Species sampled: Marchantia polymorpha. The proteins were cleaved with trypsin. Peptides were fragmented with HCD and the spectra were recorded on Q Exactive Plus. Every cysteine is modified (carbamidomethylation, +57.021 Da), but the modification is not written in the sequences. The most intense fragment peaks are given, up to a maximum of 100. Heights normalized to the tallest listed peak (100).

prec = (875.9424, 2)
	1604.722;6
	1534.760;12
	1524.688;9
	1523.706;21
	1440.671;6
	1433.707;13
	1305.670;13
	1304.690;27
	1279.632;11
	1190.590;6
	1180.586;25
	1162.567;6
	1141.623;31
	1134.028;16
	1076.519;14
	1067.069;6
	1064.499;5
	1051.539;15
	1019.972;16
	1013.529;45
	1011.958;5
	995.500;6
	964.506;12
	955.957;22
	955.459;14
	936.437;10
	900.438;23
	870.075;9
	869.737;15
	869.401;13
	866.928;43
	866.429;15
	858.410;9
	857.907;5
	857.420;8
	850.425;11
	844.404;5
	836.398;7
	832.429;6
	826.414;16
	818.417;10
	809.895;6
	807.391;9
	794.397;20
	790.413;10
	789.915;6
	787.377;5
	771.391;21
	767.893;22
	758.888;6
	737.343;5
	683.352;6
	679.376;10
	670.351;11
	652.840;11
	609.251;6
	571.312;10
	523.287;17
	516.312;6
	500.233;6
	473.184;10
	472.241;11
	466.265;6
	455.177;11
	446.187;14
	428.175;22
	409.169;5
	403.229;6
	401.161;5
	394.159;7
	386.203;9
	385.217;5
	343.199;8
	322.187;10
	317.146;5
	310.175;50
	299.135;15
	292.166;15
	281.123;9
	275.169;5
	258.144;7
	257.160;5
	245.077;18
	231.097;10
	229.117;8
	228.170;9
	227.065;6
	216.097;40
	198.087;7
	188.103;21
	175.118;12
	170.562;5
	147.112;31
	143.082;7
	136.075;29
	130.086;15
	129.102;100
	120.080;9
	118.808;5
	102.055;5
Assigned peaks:
147.11 y1
275.17 y2
403.23 y3
516.31 y4
679.38 y5
794.40 y6
964.51 y8
1051.54 y9
1180.59 y10
1279.63 y11
1523.71 y13
826.41 y14^2
228.17 b2
343.20 b3
472.24 b4
571.31 b5
787.38 b7
844.40 b8
129.10 y1-18
130.09 y1-17
257.16 y2-18
258.14 y2-17
385.22 y3-18
386.20 y3-17
1162.57 y10-18
866.93 precursor-18^2
473.18 int DEVE
102.06 Imm-E
136.08 Imm-Y
Best hit: VKDEVESGLDYLQQK (secure, 99%)
Chemical formula: C76H123N19O28
Monoisotopic mass: 1749.8785 Da
Mass error: -4.7 ppm
Explained intensity: 34%
From protein: Phospholipid/glycerol acyltransferase domain-containing protein (AXG93_673s1450, A0A176WID5)
Precursor neutral mass: 1749.870 Da
Probably mixed in: NTTEYKLETFGGVYK, 2+, precursor 875.44. Ions: b2 216.10, y2 310.18, b3 317.15, b4 446.19, y4 466.27, y5 523.29, b5 609.25, y6 670.35, b6 737.34, b7 850.43, y8 900.44, y9 1013.53, y10 1141.62, y11 1304.69